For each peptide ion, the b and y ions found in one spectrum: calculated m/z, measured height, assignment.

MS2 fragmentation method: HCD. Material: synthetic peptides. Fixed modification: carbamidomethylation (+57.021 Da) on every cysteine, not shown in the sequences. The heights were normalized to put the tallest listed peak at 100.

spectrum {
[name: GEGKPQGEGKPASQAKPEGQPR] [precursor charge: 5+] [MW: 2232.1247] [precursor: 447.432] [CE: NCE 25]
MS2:
pico 187.071 intens. 30 b2
pico 272.172 intens. 8 y2
pico 342.177 intens. 10 y6++
pico 422.558 intens. 21 y12+++
pico 457.252 intens. 3 y4
pico 484.264 intens. 9 y14+++
pico 505.773 intens. 12 y9++
pico 527.278 intens. 3 y15+++
pico 546.285 intens. 18 y16+++
pico 549.289 intens. 5 y10++
pico 588.971 intens. 5 y17+++
pico 597.299 intens. 7 b6
pico 612.304 intens. 5 b13++
pico 621.322 intens. 100 y18+++
pico 633.333 intens. 34 y12++
pico 683.347 intens. 22 y6
}

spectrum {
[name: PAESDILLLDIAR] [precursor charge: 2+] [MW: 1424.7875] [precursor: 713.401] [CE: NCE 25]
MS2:
pico 169.097 intens. 66 b2
pico 175.119 intens. 31 y1
pico 246.156 intens. 12 y2
pico 298.140 intens. 69 b3
pico 359.240 intens. 28 y3
pico 385.172 intens. 18 b4
pico 474.267 intens. 43 y4
pico 500.199 intens. 67 b5
pico 587.351 intens. 54 y5
pico 613.283 intens. 50 b6
pico 700.435 intens. 88 y6
pico 726.367 intens. 41 b7
pico 813.519 intens. 100 y7
pico 839.451 intens. 21 b8
pico 926.603 intens. 44 y8
pico 1128.662 intens. 54 y10
pico 1257.705 intens. 55 y11
}

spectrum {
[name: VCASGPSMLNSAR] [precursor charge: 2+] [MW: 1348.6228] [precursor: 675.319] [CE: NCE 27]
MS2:
pico 175.119 intens. 3 y1
pico 246.156 intens. 2 y2
pico 260.106 intens. 58 b2
pico 331.143 intens. 23 b3
pico 333.188 intens. 5 y3
pico 418.175 intens. 9 b4
pico 438.224 intens. 5 y8++
pico 447.231 intens. 9 y4
pico 466.735 intens. 4 y9++
pico 475.197 intens. 6 b5
pico 510.251 intens. 3 y10++
pico 545.769 intens. 5 y11++
pico 560.315 intens. 12 y5
pico 572.250 intens. 1 b6
pico 625.784 intens. 23 y12++
pico 691.356 intens. 6 y6
pico 778.388 intens. 3 y7
pico 790.322 intens. 2 b8
pico 875.440 intens. 53 y8
pico 903.406 intens. 1 b9
pico 932.462 intens. 56 y9
pico 1017.449 intens. 1 b10
pico 1019.494 intens. 73 y10
pico 1090.531 intens. 100 y11
pico 1250.562 intens. 4 y12
}

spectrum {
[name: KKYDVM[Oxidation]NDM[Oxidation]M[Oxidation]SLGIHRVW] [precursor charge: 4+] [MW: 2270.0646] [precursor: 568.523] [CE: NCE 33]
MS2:
pico 129.102 intens. 100 b2++
pico 205.097 intens. 36 y1
pico 257.197 intens. 10 b2
pico 268.147 intens. 5 b4++
pico 299.166 intens. 42 y4++
pico 304.166 intens. 6 y2
pico 317.682 intens. 4 b5++
pico 337.492 intens. 1 b8+++
pico 355.708 intens. 7 y5++
pico 372.199 intens. 2 y9+++
pico 384.219 intens. 15 y6++
pico 386.504 intens. 1 b9+++
pico 391.199 intens. 4 b6++
pico 420.261 intens. 6 b3
pico 421.211 intens. 3 y10+++
pico 440.761 intens. 8 y7++
pico 448.221 intens. 3 b7++
pico 460.267 intens. 33 y3
pico 484.277 intens. 14 y8++
pico 505.734 intens. 13 b8++
pico 535.287 intens. 17 b4
pico 557.795 intens. 9 y9++
pico 579.252 intens. 6 b9++
pico 597.326 intens. 67 y4
pico 631.313 intens. 7 y10++
pico 634.356 intens. 13 b5
pico 710.410 intens. 11 y5
pico 745.848 intens. 3 y12++
pico 767.431 intens. 61 y6
pico 781.391 intens. 3 b6
pico 880.515 intens. 10 y7
pico 895.434 intens. 2 b7
pico 967.547 intens. 7 y8
}

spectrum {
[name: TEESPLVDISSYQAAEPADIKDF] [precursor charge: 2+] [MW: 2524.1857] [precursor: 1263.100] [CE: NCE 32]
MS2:
pico 231.098 intens. 23 b2
pico 281.113 intens. 1 y2
pico 360.140 intens. 12 b3
pico 409.208 intens. 41 y3
pico 447.172 intens. 15 b4
pico 522.292 intens. 20 y4
pico 544.225 intens. 8 b5
pico 637.319 intens. 11 y5
pico 657.309 intens. 15 b6
pico 708.356 intens. 4 y6
pico 756.377 intens. 17 b7
pico 805.409 intens. 100 y7
pico 871.404 intens. 9 b8
pico 934.452 intens. 14 y8
pico 984.488 intens. 6 b9
pico 1005.489 intens. 14 y9
pico 1040.018 intens. 1 y19++
pico 1071.520 intens. 1 b10
pico 1076.526 intens. 14 y10
pico 1204.584 intens. 5 y11
pico 1367.648 intens. 4 y12
pico 1454.680 intens. 6 y13
pico 1541.712 intens. 10 y14
pico 1654.796 intens. 2 y15
pico 1769.823 intens. 4 y16
}

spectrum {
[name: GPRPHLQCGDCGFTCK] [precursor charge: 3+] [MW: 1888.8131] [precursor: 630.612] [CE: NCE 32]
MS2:
pico 147.113 intens. 20 y1
pico 273.151 intens. 33 b5++
pico 307.143 intens. 36 y2
pico 311.183 intens. 21 b3
pico 329.693 intens. 27 b6++
pico 393.722 intens. 44 b7++
pico 408.191 intens. 22 y3
pico 473.737 intens. 14 b8++
pico 502.248 intens. 10 b9++
pico 545.294 intens. 100 b5
pico 552.699 intens. 6 y9++
pico 555.260 intens. 10 y4
pico 559.762 intens. 17 b10++
pico 612.281 intens. 26 y5
pico 639.777 intens. 6 b11++
pico 658.378 intens. 52 b6
pico 668.288 intens. 32 b12++
pico 741.822 intens. 23 b13++
pico 772.312 intens. 32 y6
pico 786.437 intens. 24 b7
pico 792.346 intens. 7 b14++
pico 887.339 intens. 12 y7
pico 944.360 intens. 35 y8
pico 1104.391 intens. 48 y9
pico 1118.516 intens. 4 b10
}

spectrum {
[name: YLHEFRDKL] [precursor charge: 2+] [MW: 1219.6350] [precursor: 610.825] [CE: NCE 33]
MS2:
pico 277.155 intens. 4 b2
pico 414.214 intens. 20 b3
pico 472.751 intens. 100 y7++
pico 529.293 intens. 13 y8++
pico 543.256 intens. 6 b4
pico 545.277 intens. 10 b8++
pico 678.393 intens. 32 y5
pico 807.436 intens. 61 y6
pico 944.495 intens. 56 y7
}

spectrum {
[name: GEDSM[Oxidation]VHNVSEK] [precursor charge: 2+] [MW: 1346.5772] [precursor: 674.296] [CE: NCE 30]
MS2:
pico 147.113 intens. 47 y1
pico 187.071 intens. 49 b2
pico 276.155 intens. 20 y2
pico 302.098 intens. 17 b3
pico 363.187 intens. 64 y3
pico 389.130 intens. 19 b4
pico 493.206 intens. 17 b9++
pico 523.750 intens. 42 y9++
pico 576.299 intens. 36 y5
pico 581.264 intens. 88 y10++
pico 713.358 intens. 100 y6
pico 812.426 intens. 39 y7
pico 985.404 intens. 28 b9
pico 1072.436 intens. 16 b10
pico 1201.479 intens. 18 b11
}

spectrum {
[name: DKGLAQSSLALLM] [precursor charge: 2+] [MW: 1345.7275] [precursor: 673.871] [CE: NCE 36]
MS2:
pico 150.058 intens. 64 y1
pico 244.129 intens. 5 b2
pico 263.142 intens. 100 y2
pico 301.151 intens. 2 b3
pico 307.169 intens. 1 b6++
pico 350.685 intens. 1 b7++
pico 376.226 intens. 2 y3
pico 394.201 intens. 3 b8++
pico 414.235 intens. 9 b4
pico 447.264 intens. 1 y4
pico 450.743 intens. 11 b9++
pico 485.272 intens. 15 b5
pico 486.261 intens. 20 b10++
pico 542.803 intens. 4 b11++
pico 613.330 intens. 14 b6
pico 700.362 intens. 6 b7
pico 787.394 intens. 11 b8
pico 900.479 intens. 21 b9
pico 971.516 intens. 75 b10
pico 1084.600 intens. 54 b11
pico 1197.684 intens. 4 b12
}

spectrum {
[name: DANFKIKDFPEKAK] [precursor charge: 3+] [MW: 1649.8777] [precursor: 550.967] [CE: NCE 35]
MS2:
pico 147.113 intens. 29 y1
pico 187.071 intens. 37 b2
pico 218.150 intens. 27 y2
pico 286.674 intens. 38 y5++
pico 301.114 intens. 25 b3
pico 346.245 intens. 23 y3
pico 360.208 intens. 14 y6++
pico 409.232 intens. 5 b7++
pico 448.183 intens. 9 b4
pico 466.745 intens. 11 b8++
pico 475.287 intens. 17 y4
pico 481.769 intens. 9 y8++
pico 538.311 intens. 7 y9++
pico 540.280 intens. 4 b9++
pico 572.340 intens. 100 y5
pico 602.358 intens. 26 y10++
pico 675.893 intens. 30 y11++
pico 689.362 intens. 14 b6
pico 717.375 intens. 3 b12++
pico 719.409 intens. 26 y6
pico 732.914 intens. 33 y12++
pico 752.893 intens. 3 b13++
pico 768.433 intens. 4 y13++
pico 817.457 intens. 7 b7
pico 834.436 intens. 28 y7
pico 932.484 intens. 7 b8
pico 962.531 intens. 17 y8
pico 1075.615 intens. 14 y9
pico 1203.710 intens. 2 y10
}

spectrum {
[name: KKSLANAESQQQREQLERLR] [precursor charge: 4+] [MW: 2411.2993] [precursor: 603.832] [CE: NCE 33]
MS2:
pico 129.102 intens. 100 b2++
pico 175.119 intens. 26 y1
pico 222.656 intens. 3 y3++
pico 257.197 intens. 9 b2
pico 288.203 intens. 4 y2
pico 344.229 intens. 2 b3
pico 407.748 intens. 5 y6++
pico 524.285 intens. 10 y12+++
pico 567.299 intens. 4 y13+++
pico 590.978 intens. 6 y14+++
pico 628.993 intens. 14 y15+++
pico 652.672 intens. 27 y16+++
pico 678.379 intens. 3 y10++
pico 690.366 intens. 19 y17+++
pico 719.377 intens. 77 y18+++
pico 762.075 intens. 36 y19+++
pico 785.924 intens. 8 y12++
pico 850.445 intens. 7 y13++
pico 885.964 intens. 4 y14++
pico 942.985 intens. 7 y15++
pico 978.504 intens. 7 y16++
}

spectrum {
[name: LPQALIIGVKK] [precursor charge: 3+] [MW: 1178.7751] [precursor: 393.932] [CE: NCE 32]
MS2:
pico 147.113 intens. 11 y1
pico 187.642 intens. 1 y3++
pico 211.144 intens. 5 b2
pico 216.152 intens. 4 y4++
pico 272.694 intens. 12 y5++
pico 275.208 intens. 37 y2
pico 329.237 intens. 1 y6++
pico 339.203 intens. 6 b3
pico 374.276 intens. 8 y3
pico 385.779 intens. 1 y7++
pico 410.240 intens. 95 b4
pico 421.297 intens. 2 y8++
pico 431.298 intens. 100 y4
pico 485.326 intens. 2 y9++
pico 517.342 intens. 1 b10++
pico 523.324 intens. 57 b5
pico 533.853 intens. 11 y10++
pico 544.382 intens. 51 y5
pico 636.408 intens. 9 b6
pico 657.466 intens. 11 y6
pico 770.550 intens. 6 y7
pico 841.587 intens. 13 y8
pico 969.646 intens. 4 y9
}

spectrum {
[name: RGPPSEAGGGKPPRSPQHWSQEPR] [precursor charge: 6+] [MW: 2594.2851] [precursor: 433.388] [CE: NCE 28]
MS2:
pico 136.589 intens. 1 y2++
pico 156.095 intens. 2 b3++
pico 175.119 intens. 4 y1
pico 204.621 intens. 1 b4++
pico 214.130 intens. 100 b2
pico 248.137 intens. 1 b5++
pico 272.172 intens. 44 y2
pico 311.183 intens. 33 b3
pico 401.214 intens. 10 y3
pico 401.696 intens. 5 y6++
pico 470.225 intens. 4 y7++
pico 495.267 intens. 6 b5
pico 502.252 intens. 7 y12+++
pico 510.271 intens. 1 b16+++
pico 529.273 intens. 17 y4
pico 534.603 intens. 36 y13+++
pico 577.301 intens. 2 y14+++
pico 596.308 intens. 2 y15+++
pico 615.315 intens. 7 y16+++
pico 616.305 intens. 27 y5
pico 624.310 intens. 2 b6
pico 626.297 intens. 1 y10++
pico 634.322 intens. 23 y17+++
pico 658.001 intens. 27 y18+++
pico 695.347 intens. 3 b7
pico 701.016 intens. 3 y19+++
pico 704.347 intens. 1 y11++
pico 730.026 intens. 6 y20+++
pico 752.874 intens. 5 y12++
pico 801.400 intens. 24 y13++
pico 802.384 intens. 18 y6
pico 893.958 intens. 1 y15++
pico 939.443 intens. 1 y7
}